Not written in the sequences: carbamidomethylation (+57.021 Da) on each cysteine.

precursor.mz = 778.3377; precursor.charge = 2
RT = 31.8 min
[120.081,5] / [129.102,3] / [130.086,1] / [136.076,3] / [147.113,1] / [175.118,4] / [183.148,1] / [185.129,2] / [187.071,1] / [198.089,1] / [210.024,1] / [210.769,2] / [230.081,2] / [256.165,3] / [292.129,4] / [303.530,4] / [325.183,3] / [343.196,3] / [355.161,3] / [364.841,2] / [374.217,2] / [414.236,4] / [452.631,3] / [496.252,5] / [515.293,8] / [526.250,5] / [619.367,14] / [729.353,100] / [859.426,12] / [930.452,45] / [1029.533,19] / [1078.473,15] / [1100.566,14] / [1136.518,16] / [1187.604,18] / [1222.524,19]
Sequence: DAFSGFSDPEEQAR
Assignment confidence: highly likely
Modifications: none
Elemental formula: C66H94N18O26
Calculated monoisotopic mass: 1554.6587 Da
Backbone bonds with an ion: 6 of 13
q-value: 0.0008
Source protein: Glycosyltransferase (CHLRE_07g332500v5, A0A2K3DK17)
Taxon: Chlamydomonas reinhardtii
Observed mass: 1554.661 Da
Matched peaks: 120.081 is imm(F); 175.118 is y1+; 187.071 is b2+; 292.129 is internal FSG; 374.217 is y3+; 729.353 is y6+; 1078.473 is y9+; 1222.524 is y11+
Probably mixed in: LAAISAVAGATDSPGVR (2+), giving 185.129 is b2+; 256.165 is b3+; 515.293 is y5+; 859.426 is y9+; 1029.533 is y11+; 1100.566 is y12+; 1187.604 is y13+

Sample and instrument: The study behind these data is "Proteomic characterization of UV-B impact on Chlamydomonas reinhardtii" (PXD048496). Species sampled: Chlamydomonas reinhardtii. Experimental condition: material: cells, membrane-enriched pellet; treatment: control (UV-B blocked); time: 16 h; medium: High Salt Medium. Digest: trypsin. Instrument | Q Exactive HF.